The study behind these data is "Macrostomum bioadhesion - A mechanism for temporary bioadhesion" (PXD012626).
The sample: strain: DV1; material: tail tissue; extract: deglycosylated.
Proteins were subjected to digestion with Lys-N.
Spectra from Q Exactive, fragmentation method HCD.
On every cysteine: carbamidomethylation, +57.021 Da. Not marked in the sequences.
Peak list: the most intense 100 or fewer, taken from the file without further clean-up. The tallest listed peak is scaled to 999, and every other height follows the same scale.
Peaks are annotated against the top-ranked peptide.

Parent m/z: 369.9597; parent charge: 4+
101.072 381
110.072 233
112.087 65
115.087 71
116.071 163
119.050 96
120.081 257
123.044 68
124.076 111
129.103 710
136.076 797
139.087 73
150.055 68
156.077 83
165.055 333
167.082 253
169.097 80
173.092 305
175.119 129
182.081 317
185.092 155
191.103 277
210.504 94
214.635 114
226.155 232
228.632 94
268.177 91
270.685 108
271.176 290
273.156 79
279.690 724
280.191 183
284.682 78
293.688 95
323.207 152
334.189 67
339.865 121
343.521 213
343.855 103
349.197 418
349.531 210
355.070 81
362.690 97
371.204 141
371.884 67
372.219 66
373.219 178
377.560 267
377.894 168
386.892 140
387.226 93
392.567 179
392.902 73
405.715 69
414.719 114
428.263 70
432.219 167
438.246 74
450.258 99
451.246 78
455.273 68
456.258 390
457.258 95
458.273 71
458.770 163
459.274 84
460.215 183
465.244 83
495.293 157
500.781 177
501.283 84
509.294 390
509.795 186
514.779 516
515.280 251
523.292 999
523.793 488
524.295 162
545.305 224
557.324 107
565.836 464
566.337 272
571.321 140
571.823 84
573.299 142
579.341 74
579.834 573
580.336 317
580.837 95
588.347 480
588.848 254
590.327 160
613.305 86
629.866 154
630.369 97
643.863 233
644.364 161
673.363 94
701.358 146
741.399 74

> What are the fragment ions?
191.103 y2, 293.688 b5^2, 458.770 b8^2, 523.292 b9^2, 349.197 b9^3, 579.834 b10^2, 386.892 b10^3, 643.863 b11^2, 173.092 y2-18, 268.177 b2-17, 455.273 b4-18, 456.258 b4-17, 228.632 b4-17^2, 284.682 b5-18^2, 450.258 b8-17^2, 514.779 b9-17^2, 571.321 b10-17^2, 458.273 internal RSTI, 460.215 internal SSRE, 101.072 imm. Q, 112.087 imm. R-17, 349.531 b9^3+i, 387.226 b10^3+i, 457.258 b4-17+i, 459.274 b8^2+i, 515.280 b9-17^2+i, 523.793 b9^2+i, 524.295 b9^2+2i, 571.823 b10-17^2+i, 580.336 b10^2+i, 580.837 b10^2+2i, 644.364 b11^2+i

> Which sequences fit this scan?
KRSTISSREIQTA, 0.99